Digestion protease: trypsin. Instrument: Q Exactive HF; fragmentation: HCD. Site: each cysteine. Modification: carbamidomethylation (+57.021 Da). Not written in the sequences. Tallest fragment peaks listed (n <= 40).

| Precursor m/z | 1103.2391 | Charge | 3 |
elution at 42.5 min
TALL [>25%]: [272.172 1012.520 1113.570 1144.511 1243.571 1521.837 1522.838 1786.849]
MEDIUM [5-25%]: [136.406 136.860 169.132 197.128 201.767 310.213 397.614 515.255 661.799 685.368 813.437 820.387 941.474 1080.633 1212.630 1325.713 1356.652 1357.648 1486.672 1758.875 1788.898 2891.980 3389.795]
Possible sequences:
1. IERDVEGDTEVIETSLPVLVTAQQGLNEPR, probability 0.90
Elemental formula: C141H235N39O52
Monoisotopic mass: 3306.6943 Da
Precursor mass error: +0.3 ppm
Bonds covered: 13 of 29
Neutral mass: 3306.695 Da
Order taken from the database: I1-E10, E13-L16, P17-V18, G25-L26, N27-E28, P29-R30
Labelled peaks: 272.17: y_2, 515.26: y_4, 685.37: y_6, 813.44: y_7, 941.47: y_8, 1012.52: y_9, 1113.57: y_10, 1212.63: y_11, 1325.71: y_12, 1521.84: y_14, 1144.51: b_10, 1243.57: b_11, 1356.65: b_12, 1786.85: b_16, 1758.88: a_16, 169.13: internal PV-CO, 197.13: internal PV, 310.21: internal LPV, 1357.65: b_12 13C, 1522.84: y_14 13C